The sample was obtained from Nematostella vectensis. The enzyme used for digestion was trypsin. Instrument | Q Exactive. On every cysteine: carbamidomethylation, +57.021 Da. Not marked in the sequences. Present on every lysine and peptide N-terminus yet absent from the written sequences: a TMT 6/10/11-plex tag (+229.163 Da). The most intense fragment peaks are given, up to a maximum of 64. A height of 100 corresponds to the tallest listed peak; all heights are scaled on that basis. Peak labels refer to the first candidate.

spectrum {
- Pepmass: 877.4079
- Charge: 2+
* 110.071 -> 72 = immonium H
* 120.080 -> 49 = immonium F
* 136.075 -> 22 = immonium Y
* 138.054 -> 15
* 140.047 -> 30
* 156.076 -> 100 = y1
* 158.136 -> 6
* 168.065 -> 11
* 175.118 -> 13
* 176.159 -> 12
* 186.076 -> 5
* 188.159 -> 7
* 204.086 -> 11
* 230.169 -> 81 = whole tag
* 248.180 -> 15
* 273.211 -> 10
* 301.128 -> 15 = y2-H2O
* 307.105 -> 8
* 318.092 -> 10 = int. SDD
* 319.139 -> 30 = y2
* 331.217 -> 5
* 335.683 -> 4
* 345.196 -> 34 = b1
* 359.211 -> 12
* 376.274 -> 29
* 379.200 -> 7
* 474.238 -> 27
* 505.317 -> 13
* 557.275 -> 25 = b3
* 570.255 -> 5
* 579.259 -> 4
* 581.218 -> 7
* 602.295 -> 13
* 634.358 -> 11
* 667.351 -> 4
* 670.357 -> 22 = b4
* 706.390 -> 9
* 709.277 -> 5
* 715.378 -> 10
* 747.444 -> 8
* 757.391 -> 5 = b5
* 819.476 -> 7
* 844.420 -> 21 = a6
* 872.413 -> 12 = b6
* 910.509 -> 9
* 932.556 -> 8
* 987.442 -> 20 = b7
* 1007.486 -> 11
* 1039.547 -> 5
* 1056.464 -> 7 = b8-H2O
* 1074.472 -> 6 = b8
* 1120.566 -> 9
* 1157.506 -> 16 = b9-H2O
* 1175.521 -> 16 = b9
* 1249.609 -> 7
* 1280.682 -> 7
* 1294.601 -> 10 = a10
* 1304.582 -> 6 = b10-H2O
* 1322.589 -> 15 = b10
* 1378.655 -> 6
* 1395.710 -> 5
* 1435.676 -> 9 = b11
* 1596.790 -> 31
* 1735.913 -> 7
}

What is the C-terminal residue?
Residue: histidine (H).

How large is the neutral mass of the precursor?
1752.801 Da, from (m/z − 1.00728) × 2.

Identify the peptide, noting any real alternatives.
1) DPDISDDSTFLYH (prob. 99%)

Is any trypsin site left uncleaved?
There are none.

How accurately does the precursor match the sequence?
The computed m/z is 877.4096; the error is therefore -1.9 ppm.